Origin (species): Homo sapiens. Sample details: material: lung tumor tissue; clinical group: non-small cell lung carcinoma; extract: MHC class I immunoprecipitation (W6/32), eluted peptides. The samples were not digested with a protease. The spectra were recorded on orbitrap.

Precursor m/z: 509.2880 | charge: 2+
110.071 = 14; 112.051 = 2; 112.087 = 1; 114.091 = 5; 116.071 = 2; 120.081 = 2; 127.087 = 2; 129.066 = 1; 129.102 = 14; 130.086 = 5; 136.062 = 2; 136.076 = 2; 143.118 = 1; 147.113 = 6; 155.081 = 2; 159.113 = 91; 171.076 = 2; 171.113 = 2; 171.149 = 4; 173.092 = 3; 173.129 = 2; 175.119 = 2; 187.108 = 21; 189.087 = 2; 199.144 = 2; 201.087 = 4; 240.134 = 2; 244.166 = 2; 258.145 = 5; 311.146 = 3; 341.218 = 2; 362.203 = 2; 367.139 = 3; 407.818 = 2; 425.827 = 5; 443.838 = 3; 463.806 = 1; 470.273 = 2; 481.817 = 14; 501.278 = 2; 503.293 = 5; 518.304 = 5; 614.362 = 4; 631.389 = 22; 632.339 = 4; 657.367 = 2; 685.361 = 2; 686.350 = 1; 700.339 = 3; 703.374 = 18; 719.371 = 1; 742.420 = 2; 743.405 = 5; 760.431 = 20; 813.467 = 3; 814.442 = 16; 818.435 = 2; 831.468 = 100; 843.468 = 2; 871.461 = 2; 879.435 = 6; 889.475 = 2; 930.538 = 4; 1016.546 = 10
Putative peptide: SVAELRSQK, 99%
Modifications: none
Share of listed intensity explained: 70%
Bond coverage: 8 of 8
Protein's organism: Homo sapiens
Interpreted peaks: y(7) (831.468) | a(2) (159.113) | y(5) (631.389) | b(2) (187.108) | y(6) (760.431) | y(7)-NH3 (814.442) | y(1)-H2O (129.102) | y(1) (147.113) | b(7) (743.405) | y(4) (518.304) | y(1)-NH3 (130.086) | b(3) (258.145) | y(5)-NH3 (614.362) | y(8) (930.538) | AE internal (201.087) | AE-CO internal (173.092) | y(6)-H2O (742.420) | AELR internal (470.273) | y(3) (362.203) | a(8) (843.468) | b(8) (871.461) | VA internal (171.113) | b(3)-H2O (240.134) | y(4)-NH3 (501.278) | VA-CO internal (143.118) | imm R-NH3 (112.087)